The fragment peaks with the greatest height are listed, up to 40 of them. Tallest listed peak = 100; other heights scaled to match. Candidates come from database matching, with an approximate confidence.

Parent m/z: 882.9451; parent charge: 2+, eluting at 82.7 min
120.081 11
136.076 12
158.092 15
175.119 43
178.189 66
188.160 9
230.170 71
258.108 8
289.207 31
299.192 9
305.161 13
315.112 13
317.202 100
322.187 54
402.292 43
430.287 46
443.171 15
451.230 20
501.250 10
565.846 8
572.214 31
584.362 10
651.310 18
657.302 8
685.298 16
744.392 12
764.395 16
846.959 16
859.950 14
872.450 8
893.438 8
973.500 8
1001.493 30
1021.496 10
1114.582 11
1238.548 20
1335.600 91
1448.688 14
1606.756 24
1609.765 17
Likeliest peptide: [TMT6plex]-SLPGC[Carbamidomethyl]QEIAEEFR
Match confidence: secure
Other candidates: none
Calculated monoisotopic mass: 1763.8715 Da; Mass error: +2.3 ppm; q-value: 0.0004; Source protein: Polyhomeotic-like protein 2 (PHC2, Q8IXK0); Species: Homo sapiens
Peak assignments:
317.202	b1
1335.600	y11
230.170	cleaved tag
322.187	y2
430.287	b2
175.119	y1
402.292	a2
289.207	a1
572.214	internal-PGC[Carbamidomethyl]QE
1001.493	b7
451.230	y3
1238.548	y10
651.310	y5
764.395	y6
685.298	internal-PGC[Carbamidomethyl]QEI
158.092	y1-NH3
443.171	internal-PGC[Carbamidomethyl]Q
1448.688	y12
315.112	internal-PGC[Carbamidomethyl]
305.161	y2-NH3
744.392	b5
120.081	immonium F
1114.582	b8
584.362	b4
1021.496	y8
893.438	y7
258.108	internal-QE
872.450	b6
973.500	a7

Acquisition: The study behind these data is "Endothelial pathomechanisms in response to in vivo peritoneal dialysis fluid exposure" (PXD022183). The sample was obtained from Homo sapiens. Cleavage enzyme: trypsin. Instrument: Q Exactive (fragmentation by HCD).